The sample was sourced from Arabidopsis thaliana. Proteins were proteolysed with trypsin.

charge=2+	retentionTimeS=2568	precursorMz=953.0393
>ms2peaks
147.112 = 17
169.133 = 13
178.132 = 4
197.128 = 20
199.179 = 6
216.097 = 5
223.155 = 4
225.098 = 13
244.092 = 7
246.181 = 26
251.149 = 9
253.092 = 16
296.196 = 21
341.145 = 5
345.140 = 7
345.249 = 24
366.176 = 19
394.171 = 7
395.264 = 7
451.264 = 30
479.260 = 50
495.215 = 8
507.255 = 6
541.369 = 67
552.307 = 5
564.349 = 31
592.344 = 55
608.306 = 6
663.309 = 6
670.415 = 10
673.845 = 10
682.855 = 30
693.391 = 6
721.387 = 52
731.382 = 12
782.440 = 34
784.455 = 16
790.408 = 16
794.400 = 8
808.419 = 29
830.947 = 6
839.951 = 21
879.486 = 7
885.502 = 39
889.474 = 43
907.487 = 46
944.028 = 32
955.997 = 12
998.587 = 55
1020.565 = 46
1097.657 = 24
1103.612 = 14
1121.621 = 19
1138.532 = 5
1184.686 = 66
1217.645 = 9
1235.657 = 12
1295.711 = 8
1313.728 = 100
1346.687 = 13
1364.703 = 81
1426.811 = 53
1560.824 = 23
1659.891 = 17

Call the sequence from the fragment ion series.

For the precursor at m/z 953.0393 in charge state 2+, the neutral mass is 1904.064 Da.

y series, C-terminal residue first, counted from water plus a proton (19.018):
y1 147.112: +128.094 = K
y2 246.181: +99.069 = V
y3 345.249: +99.068 = V
y5 541.369: +196.120 = a gap (could be P + V, in either order)
y6 670.415: +129.046 = E
y7 784.455: +114.040 = N
y8 885.502: +101.047 = T
y9 998.587: +113.085 = L/I
y10 1097.657: +99.070 = V
y11 1184.686: +87.029 = S
y12 1313.728: +129.042 = E
y13 1426.811: +113.083 = L/I
From the final y ion to the full peptide (MH+): 478.26 = a gap of unknown composition

Here is the b series, read from the N-terminus and starting from a proton (1.007):
b? 479.260: +478.253 = a gap of unknown composition
b? 592.344: +113.084 = L/I
b? 721.387: +129.043 = E
b? 808.419: +87.032 = S
b? 907.487: +99.068 = V
b? 1020.565: +113.078 = L/I
b? 1121.621: +101.056 = T
b? 1235.657: +114.036 = N
b? 1364.703: +129.046 = E
b? 1560.824: +196.121 = a gap (could be P + V, in either order)
b? 1659.891: +99.067 = V
MH+ minus water minus the last b ion: 227.17 = a gap (could be K + V, in either order)

So far the sequence reads [478.253 Da]LESVLTNE[196.121 Da]VVK, with masses in place of the unread parts. I and L are not distinguished.

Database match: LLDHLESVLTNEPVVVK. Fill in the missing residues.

The gap of 478.253 is LLDH, calculated 478.254.
The gap of 196.121 is PV, calculated 196.121.
Peptide mass: 1904.062 Da (calculated).

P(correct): 0.99
Peak labels: 147.11 y1, 169.13 PV-28 internal, 197.13 PV internal, 199.18 a2, 216.10 TN internal, 223.16 HL-28 internal, 225.10 DH-28 internal, 244.09 NE internal, 246.18 y2, 251.15 HL internal, 253.09 DH internal, 296.20 PVV internal, 341.15 NEP internal, 345.14 TNE internal, 345.25 y3, 366.18 LDH internal, 395.26 PVVV internal, 451.26 a4, 479.26 b4, 495.22 DHLE internal, 541.37 y5, 552.31 b10-18(2+), 564.35 a5, 592.34 b5, 670.42 y6, 673.85 b12-18(2+), 682.86 b12(2+), 693.39 a6, 721.39 b6, 731.38 b13(2+), 782.44 y14(2+), 784.46 y7, 790.41 b7-18, 808.42 b7, 830.95 y15-18(2+), 839.95 y15(2+), 879.49 a8, 885.50 y8, 889.47 b8-18, 907.49 b8, 944.03 p-18(2+), 998.59 y9, 1020.57 b9, 1097.66 y10, 1103.61 b10-18, 1121.62 b10, 1184.69 y11, 1217.65 b11-18, 1235.66 b11, 1295.71 y12-18, 1313.73 y12, 1346.69 b12-18, 1364.70 b12, 1426.81 y13, 1560.82 b14, 1659.89 b15